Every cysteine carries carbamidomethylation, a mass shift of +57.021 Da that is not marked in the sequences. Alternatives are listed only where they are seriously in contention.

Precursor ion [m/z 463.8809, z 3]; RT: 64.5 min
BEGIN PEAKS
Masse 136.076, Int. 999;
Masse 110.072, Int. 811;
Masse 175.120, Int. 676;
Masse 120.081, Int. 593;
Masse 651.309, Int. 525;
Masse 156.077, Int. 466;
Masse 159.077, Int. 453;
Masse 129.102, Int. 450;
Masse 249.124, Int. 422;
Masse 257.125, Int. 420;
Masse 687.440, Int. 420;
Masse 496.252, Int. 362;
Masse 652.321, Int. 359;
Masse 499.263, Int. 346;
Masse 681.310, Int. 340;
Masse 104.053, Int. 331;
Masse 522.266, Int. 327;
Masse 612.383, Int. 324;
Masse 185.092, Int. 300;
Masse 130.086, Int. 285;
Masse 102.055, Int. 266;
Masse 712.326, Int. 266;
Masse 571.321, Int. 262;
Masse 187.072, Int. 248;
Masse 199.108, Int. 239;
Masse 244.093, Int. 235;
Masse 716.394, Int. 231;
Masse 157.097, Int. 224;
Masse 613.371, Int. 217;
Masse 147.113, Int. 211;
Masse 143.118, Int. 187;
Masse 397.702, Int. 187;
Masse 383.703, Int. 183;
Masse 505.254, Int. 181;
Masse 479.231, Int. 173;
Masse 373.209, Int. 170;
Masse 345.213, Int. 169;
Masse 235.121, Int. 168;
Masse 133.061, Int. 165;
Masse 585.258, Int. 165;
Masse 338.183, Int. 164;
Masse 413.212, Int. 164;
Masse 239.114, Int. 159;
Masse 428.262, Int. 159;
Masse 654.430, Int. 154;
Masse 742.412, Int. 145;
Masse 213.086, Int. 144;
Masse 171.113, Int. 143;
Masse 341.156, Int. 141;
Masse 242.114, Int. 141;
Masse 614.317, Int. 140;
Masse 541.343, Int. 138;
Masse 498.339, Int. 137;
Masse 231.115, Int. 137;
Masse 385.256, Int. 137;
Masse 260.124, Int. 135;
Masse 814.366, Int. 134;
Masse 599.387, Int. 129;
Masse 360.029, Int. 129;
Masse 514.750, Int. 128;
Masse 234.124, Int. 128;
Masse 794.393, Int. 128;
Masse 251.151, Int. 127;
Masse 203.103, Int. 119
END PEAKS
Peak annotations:
156.077 → y1 +H
257.125 → y2 +T
413.212 → y4 +GV
585.258 → y6 +GD
203.103 → b2 +TT
260.124 → b3 +G
373.209 → b4 +I
239.114 → y2-H2O
338.183 → y3-H2O
185.092 → b2-H2O
242.114 → b3-H2O
345.213 → a4
104.053 → immonium M
110.072 → immonium H
Proposed sequence: TTGIVMDSGDGVTH 99%
Mods: none
Calculated mass: 1388.6242 Da
Error: -2.4 ppm
Matched intensity: 22%
Cleavages seen: 7 of 13
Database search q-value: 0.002
Specificity: one end was not made by the enzyme
Residues the ladder does not order: V5-S8, G9-D10, G11-V12

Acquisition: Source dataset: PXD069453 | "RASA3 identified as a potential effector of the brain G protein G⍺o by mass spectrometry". The sample was taken from Mus musculus. Recorded for this sample: material: whole brain lysate immunoprecipitate; treatment: anti-Gαo IP, GTPγS; dose: 100 µM nucleotide; extract: gel plug in-gel tryptic digest. Protein cleavage by trypsin. MS2 spectra: HCD, acquired on Q Exactive Plus.